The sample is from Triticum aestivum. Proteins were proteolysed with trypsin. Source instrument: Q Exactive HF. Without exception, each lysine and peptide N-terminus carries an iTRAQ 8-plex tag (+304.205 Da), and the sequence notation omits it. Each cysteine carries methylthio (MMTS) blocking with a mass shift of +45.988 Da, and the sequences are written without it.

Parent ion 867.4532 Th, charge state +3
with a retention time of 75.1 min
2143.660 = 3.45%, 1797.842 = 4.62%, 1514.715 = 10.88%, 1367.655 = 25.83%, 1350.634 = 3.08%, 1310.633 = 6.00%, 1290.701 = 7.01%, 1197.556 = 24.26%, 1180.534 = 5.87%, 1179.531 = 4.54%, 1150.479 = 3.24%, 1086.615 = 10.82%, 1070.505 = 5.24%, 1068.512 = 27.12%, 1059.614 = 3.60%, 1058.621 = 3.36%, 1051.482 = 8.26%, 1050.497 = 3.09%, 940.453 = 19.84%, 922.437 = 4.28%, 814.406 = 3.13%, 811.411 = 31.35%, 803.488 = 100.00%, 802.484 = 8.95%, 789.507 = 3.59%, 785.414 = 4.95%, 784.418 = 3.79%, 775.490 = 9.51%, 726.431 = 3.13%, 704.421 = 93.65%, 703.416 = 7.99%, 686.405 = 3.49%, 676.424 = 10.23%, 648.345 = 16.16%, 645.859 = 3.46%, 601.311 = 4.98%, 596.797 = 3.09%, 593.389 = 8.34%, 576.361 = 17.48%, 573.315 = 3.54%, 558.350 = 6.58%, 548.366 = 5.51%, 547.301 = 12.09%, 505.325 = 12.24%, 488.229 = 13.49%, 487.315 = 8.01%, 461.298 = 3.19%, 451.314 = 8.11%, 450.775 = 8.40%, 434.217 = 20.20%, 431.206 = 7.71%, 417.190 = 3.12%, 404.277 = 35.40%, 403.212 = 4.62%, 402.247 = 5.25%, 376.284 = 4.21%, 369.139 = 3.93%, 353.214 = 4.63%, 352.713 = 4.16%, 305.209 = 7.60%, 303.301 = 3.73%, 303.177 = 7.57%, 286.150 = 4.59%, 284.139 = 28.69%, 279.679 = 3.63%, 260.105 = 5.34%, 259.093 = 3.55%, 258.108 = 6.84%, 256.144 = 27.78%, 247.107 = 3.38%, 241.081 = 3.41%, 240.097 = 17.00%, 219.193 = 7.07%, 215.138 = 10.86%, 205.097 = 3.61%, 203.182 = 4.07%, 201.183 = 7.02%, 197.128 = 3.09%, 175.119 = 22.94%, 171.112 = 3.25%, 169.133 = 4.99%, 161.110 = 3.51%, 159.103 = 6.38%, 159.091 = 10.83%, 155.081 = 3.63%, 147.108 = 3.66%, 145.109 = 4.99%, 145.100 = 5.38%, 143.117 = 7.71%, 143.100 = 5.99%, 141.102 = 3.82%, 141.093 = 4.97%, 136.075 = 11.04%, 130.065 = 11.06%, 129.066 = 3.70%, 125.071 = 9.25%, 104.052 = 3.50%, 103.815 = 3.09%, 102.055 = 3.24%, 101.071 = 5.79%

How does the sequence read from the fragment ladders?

Taking the precursor at m/z 867.4532 with its charge of 3+, we get a neutral mass of 2599.338 Da.

The y series is read from the C-terminus and starts from water plus a proton (19.018):
y1 175.119: +156.101 = R
y2 303.177: +128.058 = Q
y3 434.217: +131.040 = M
y4 547.301: +113.084 = L/I
y5 648.345: +101.044 = T
y6 811.411: +163.066 = Y
y7 940.453: +129.042 = E
y8 1068.512: +128.059 = Q
y9 1197.556: +129.044 = E
y10 1310.633: +113.077 = L/I
y11 1367.655: +57.022 = G
y12 1514.715: +147.060 = F
y14 1797.842: +283.127 = a gap that fits P + W (order open)
MH+ - last y ion: 802.50 = an unassigned stretch

b ions, from the N-terminus, starting at a proton (1.007):
b1 404.277: +403.270 = V with the terminal +304.21
b2 505.325: +101.048 = T
b3 576.361: +71.036 = A
b4 704.421: +128.060 = Q
b5 803.488: +99.067 = V
b7 1086.615: +283.127 = a gap that fits P + W (order open)
b9 1290.701: +204.086 = a gap that fits F + G (order open)

The steps fix VTAQV<283.127>FGLEQEYTLMQR, where a mass stands for residues that they leave open. L = Leu or Ile.

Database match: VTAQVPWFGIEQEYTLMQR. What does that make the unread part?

Gap 283.127 -> PW (283.132)
The peptide's calculated mass is 2599.341 Da.

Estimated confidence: near certain, 99%
Assignments:
y1: 175.119
y2: 303.177
y3: 434.217
y4: 547.301
y5: 648.345
y6: 811.411
y7: 940.453
y8: 1068.512
y9: 1197.556
y10: 1310.633
y11: 1367.655
y12: 1514.715
y14: 1797.842
b1: 404.277
b2: 505.325
b3: 576.361
b4: 704.421
b5: 803.488
b7: 1086.615
b9: 1290.701
y2-NH3: 286.150
y3-NH3: 417.190
y7-H2O: 922.437
y8-H2O: 1050.497
y8-NH3: 1051.482
y9-H2O: 1179.531
y9-NH3: 1180.534
y11-NH3: 1350.634
b2-H2O: 487.315
b3-H2O: 558.350
b4-H2O: 686.405
a1: 376.284
a3: 548.366
a4: 676.424
a5: 775.490
a7: 1058.621
internal GI-CO: 143.117
internal VP-CO: 169.133
internal GI: 171.112
internal VP: 197.128
internal FG: 205.097
internal TL: 215.138
internal EQ-H2O: 240.097
internal PW-CO: 256.144
internal EQ: 258.108
internal MQ: 260.105
internal PW: 284.139
internal PWF: 431.206
internal PWFG: 488.229
internal PWFGI: 601.311
imm. Q: 101.071
imm. E: 102.055
imm. M: 104.052
imm. Y: 136.075
imm. W: 159.091
intact tag: 305.209